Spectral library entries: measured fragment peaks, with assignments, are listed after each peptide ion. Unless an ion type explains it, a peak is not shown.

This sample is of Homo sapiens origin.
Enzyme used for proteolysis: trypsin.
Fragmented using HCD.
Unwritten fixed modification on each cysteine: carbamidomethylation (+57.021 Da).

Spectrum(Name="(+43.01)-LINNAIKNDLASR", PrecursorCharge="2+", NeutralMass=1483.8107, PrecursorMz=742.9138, msms={
    129.102: (67, "a1"),
    157.097: (41, "b1"),
    175.119: (37, "y1"),
    228.134: (17, "int IN"),
    229.093: (16, "int NN"),
    262.151: (11, "y2"),
    270.181: (26, "b2"),
    300.130: (24, "int NNA"),
    333.188: (13, "y3"),
    342.177: (14, "int INN"),
    413.214: (18, "int INNA"),
    446.271: (46, "y4"),
    481.239: (10, "b4-NH3"),
    494.279: (8, "y9++"),
    498.269: (12, "b4"),
    551.303: (17, "y10++"),
    552.277: (8, "b5-NH3"),
    561.298: (16, "y5"),
    569.303: (24, "b5"),
    599.811: (13, "y11-NH3++"),
    608.325: (48, "y11++"),
    656.355: (13, "y12-NH3++"),
    664.866: (32, "y12++"),
    675.341: (68, "y6"),
    734.399: (17, "precursor-NH3++"),
    786.408: (10, "y7-NH3"),
    803.436: (100, "y7"),
    916.520: (83, "y8"),
    987.557: (61, "y9"),
    1084.572: (15, "y10-NH3"),
    1101.599: (43, "y10"),
    1198.614: (34, "y11-NH3"),
    1215.642: (78, "y11")
})
Estimated confidence: firm

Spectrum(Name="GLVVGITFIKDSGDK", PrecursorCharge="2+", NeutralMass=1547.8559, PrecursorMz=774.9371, msms={
    129.102: (14, "y1-H2O"),
    130.087: (6, "y1-NH3"),
    143.118: (41, "a2"),
    147.113: (12, "y1"),
    171.113: (44, "b2"),
    171.150: (13, "int VV-CO"),
    199.144: (8, "int VV"),
    221.129: (4, "int TF-CO"),
    242.187: (6, "a3"),
    249.124: (7, "int TF"),
    254.151: (11, "int GIT-H2O"),
    256.165: (8, "int VVG"),
    262.140: (3, "y2"),
    270.182: (100, "b3"),
    272.161: (8, "int GIT"),
    319.161: (7, "y3"),
    341.255: (7, "a4"),
    369.250: (6, "b4"),
    371.231: (4, "int VGIT"),
    398.278: (13, "a5"),
    406.194: (53, "y4"),
    419.229: (3, "int GITF"),
    426.273: (18, "b5"),
    503.212: (11, "y5-H2O"),
    505.765: (3, "y9++"),
    521.221: (33, "y5"),
    590.814: (6, "y11++"),
    631.309: (6, "y6-H2O"),
    640.346: (11, "y12++"),
    649.316: (42, "y6"),
    744.388: (4, "y7-H2O"),
    762.399: (28, "y7"),
    909.470: (33, "y8"),
    992.505: (9, "y9-H2O"),
    1010.517: (91, "y9"),
    1123.600: (17, "y10"),
    1143.679: (6, "b11"),
    1162.613: (11, "y11-H2O"),
    1180.622: (96, "y11"),
    1279.693: (30, "y12")
})
Estimated confidence: firm

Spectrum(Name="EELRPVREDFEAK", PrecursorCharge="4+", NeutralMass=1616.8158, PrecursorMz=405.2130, msms={
    112.087: (24, "R-NH3 immonium"),
    120.081: (35, "F immonium"),
    129.103: (55, "y1-H2O"),
    130.087: (38, "y1-NH3"),
    147.113: (45, "y1"),
    169.134: (6, "int PV-CO"),
    197.129: (6, "int PV"),
    200.140: (11, "y2-H2O"),
    201.124: (6, "y2-NH3"),
    218.150: (76, "y2"),
    241.082: (22, "b2-H2O"),
    255.637: (15, "b4-H2O++"),
    270.193: (13, "int LR"),
    329.182: (18, "y3-H2O"),
    354.166: (12, "b3-H2O"),
    364.190: (11, "y9+++"),
    416.223: (70, "y10+++"),
    453.918: (49, "y11+++"),
    494.262: (14, "y4"),
    496.934: (15, "y12+++"),
    497.260: (13, "y8++"),
    510.268: (17, "b4-H2O"),
    536.778: (15, "y9-H2O++"),
    545.781: (100, "y9++"),
    553.784: (77, "b9-H2O++"),
    597.300: (32, "int PVRED"),
    607.320: (12, "b5-H2O"),
    627.319: (17, "b10-H2O++"),
    636.325: (13, "b10++"),
    744.369: (10, "int PVREDF")
})
Estimated confidence: firm

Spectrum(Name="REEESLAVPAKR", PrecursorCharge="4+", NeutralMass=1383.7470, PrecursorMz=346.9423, msms={
    112.087: (2, "R-NH3 immonium"),
    143.117: (17, "int AV-CO"),
    157.107: (3, "y1-H2O"),
    157.133: (4, "int LA-CO"),
    171.112: (7, "int AV"),
    173.128: (22, "int SL-CO"),
    175.118: (13, "y1"),
    185.127: (8, "int LA"),
    201.122: (12, "int SL"),
    236.154: (61, "y4++"),
    252.168: (1, "y7+++"),
    254.148: (1, "int SLA-H2O"),
    258.154: (4, "a2"),
    268.139: (5, "b2-H2O"),
    269.122: (1, "b2-NH3"),
    272.159: (11, "int SLA"),
    284.195: (1, "int LAV"),
    285.688: (10, "y5++"),
    286.150: (27, "b2"),
    303.211: (5, "y2"),
    321.206: (9, "y6++"),
    374.249: (10, "y3"),
    377.748: (9, "y7++"),
    387.196: (17, "a3"),
    397.179: (4, "b3-H2O"),
    398.168: (2, "b3-NH3"),
    415.191: (43, "b3"),
    421.263: (6, "y8++"),
    454.274: (5, "y4-NH3"),
    471.301: (100, "y4"),
    516.239: (10, "a4"),
    526.220: (1, "b4-H2O"),
    544.234: (21, "b4"),
    570.369: (12, "y5"),
    603.269: (3, "a5"),
    613.253: (11, "b5-H2O"),
    631.262: (11, "b5"),
    641.406: (23, "y6"),
    797.375: (2, "b7-H2O")
})
Estimated confidence: firm